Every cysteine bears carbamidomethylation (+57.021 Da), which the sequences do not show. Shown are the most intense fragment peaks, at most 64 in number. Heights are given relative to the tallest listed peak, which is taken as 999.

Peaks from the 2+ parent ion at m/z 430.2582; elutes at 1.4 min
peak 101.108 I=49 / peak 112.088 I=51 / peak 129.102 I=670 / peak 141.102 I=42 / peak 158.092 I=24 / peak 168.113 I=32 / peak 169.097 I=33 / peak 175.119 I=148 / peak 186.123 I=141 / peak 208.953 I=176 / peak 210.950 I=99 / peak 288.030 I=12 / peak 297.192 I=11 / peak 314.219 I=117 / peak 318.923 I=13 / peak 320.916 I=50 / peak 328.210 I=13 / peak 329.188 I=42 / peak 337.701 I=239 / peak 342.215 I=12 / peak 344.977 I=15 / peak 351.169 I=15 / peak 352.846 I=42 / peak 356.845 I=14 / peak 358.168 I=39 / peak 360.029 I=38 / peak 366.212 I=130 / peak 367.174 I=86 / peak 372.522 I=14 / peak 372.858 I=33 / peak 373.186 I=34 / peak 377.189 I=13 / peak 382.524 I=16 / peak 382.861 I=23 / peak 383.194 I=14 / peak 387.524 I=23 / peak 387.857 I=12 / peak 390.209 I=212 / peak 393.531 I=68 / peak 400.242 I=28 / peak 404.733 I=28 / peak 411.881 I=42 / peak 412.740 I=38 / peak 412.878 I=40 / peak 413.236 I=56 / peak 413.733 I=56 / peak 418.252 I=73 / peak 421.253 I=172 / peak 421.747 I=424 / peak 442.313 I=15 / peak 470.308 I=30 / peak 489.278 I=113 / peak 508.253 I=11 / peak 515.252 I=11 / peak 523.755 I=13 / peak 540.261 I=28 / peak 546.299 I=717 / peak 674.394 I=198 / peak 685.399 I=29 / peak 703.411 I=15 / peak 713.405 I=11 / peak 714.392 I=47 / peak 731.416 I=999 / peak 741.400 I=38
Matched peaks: y_1 (175.119) | y_4 (390.209) | y_5 (489.278) | y_6 (546.299) | y_7 (674.394) | y_7²⁺ (337.701) | y_8 (731.416) | y_8²⁺ (366.212) | b_2 (186.123) | b_3 (314.219) | b_5 (470.308) | b_8 (685.399) | y_1-NH3 (158.092) | y_4-NH3 (373.186) | y_7-NH3²⁺ (329.188) | y_8-H2O (713.405) | y_8-NH3 (714.392) | b_2-H2O (168.113) | b_2-NH3 (169.097) | b_3-NH3 (297.192) | a_1 (101.108) | a_5 (442.313) | prec-H2O²⁺ (421.253) | prec-NH3²⁺ (421.747) | GKGV internal (342.215) | imm. R-NH3 (112.088)
Interpretation: KGKGVGSAR
Conf.: very high, 99%
Also possible: none close
PTMs: none
Formula: C35H66N14O11
Monoisotopic mass: 858.5035 Da
Share of listed intensity explained: 67%
Backbone bonds with an ion: 6 of 8
Measured neutral mass: 858.502 Da

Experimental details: The sample under study is from Homo sapiens. Fragmentation = HCD.